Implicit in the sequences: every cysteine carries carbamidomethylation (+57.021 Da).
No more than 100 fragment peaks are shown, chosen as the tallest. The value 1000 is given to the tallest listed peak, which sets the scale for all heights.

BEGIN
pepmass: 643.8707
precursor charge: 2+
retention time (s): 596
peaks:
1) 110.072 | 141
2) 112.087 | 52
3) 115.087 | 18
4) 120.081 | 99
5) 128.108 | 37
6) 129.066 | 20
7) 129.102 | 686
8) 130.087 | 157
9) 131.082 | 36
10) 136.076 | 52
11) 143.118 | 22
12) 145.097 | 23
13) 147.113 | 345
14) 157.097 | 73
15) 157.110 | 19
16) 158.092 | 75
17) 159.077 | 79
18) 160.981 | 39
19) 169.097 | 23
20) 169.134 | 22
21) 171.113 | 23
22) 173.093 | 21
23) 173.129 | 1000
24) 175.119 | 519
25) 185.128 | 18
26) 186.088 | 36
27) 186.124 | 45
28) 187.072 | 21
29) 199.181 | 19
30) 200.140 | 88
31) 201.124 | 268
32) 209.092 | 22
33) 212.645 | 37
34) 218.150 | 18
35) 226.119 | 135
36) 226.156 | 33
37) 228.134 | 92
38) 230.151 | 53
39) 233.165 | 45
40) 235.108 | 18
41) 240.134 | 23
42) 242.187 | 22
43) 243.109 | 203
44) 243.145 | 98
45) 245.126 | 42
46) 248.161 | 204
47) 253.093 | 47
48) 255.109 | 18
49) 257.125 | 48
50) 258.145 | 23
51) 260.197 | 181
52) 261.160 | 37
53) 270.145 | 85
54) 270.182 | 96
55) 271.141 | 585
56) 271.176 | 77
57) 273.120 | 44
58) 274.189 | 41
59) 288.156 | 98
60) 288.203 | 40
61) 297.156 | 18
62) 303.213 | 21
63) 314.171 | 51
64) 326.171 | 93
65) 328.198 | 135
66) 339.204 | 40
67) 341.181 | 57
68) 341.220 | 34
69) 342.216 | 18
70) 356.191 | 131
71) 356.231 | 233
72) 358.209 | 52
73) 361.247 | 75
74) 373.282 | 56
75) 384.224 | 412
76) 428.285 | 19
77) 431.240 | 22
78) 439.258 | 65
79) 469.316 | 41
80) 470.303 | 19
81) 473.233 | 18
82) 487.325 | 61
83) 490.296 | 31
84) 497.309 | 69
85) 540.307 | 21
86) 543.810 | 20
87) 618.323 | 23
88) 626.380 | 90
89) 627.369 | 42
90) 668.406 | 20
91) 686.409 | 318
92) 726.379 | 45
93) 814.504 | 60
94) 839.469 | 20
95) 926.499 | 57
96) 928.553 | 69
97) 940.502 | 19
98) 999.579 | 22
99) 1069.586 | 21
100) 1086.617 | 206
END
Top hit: SISANKPVELTK (confidence 99%)
Modifications: none
Monoisotopic mass: 1285.7242 Da
Backbone bonds with an ion: 9 of 11
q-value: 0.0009
Neutral mass: 1285.727 Da
Order not shown by the fragments: S1-I2, P7-V8
Peak labels:
- y1-H2O, 129.102
- y1-NH3, 130.087
- y1, 147.113
- a2, 173.129
- b2, 201.124
- y2-H2O, 230.151
- y2, 248.161
- int. SAN-H2O, 255.109
- b3-H2O, 270.145
- int. SAN, 273.120
- b3, 288.156
- int. PVE, 326.171
- b4-H2O, 341.181
- y3, 361.247
- int. PVEL, 439.258
- b5, 473.233
- y4, 490.296
- int. PVELT, 540.307
- y10²⁺, 543.810
- y6-H2O, 668.406
- y6, 686.409
- y7, 814.504
- b9, 926.499
- y8, 928.553
- y9, 999.579
- y10-NH3, 1069.586
- y10, 1086.617

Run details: The digestion used trypsin. Which instrument? Q Exactive.